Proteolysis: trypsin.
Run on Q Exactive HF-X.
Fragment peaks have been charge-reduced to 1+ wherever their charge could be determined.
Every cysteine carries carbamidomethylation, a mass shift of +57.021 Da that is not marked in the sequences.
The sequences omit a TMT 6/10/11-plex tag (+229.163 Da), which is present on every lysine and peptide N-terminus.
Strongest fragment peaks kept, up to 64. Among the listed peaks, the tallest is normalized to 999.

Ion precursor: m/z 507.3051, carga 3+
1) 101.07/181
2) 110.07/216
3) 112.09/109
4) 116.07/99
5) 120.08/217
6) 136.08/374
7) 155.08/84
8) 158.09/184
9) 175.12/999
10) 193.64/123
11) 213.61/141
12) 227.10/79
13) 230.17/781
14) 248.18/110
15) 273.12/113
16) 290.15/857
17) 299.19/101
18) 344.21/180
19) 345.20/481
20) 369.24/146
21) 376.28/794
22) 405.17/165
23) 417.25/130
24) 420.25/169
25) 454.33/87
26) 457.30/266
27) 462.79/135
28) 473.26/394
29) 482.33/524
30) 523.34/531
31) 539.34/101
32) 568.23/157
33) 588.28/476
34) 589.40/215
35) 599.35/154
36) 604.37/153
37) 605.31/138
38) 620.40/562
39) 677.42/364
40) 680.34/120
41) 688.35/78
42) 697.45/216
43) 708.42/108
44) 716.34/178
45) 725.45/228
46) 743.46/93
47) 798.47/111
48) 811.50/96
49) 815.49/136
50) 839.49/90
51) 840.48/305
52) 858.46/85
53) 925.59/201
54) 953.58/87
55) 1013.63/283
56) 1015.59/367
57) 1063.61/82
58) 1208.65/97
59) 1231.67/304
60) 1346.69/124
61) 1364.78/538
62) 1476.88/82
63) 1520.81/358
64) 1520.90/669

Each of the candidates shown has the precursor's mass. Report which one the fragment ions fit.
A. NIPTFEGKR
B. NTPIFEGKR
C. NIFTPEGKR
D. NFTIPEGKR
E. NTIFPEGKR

The answer is NIFTPEGKR, option C.

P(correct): 98%
Fragment ions: [(112.09, "imm R-NH3"), (120.08, "imm F"), (158.09, "y1-NH3"), (175.12, "y1"), (230.17, "whole tag"), (344.21, "b1"), (457.30, "b2"), (589.40, "y3"), (604.37, "b3"), (798.47, "y5-NH3"), (815.49, "y5"), (1063.61, "y7")]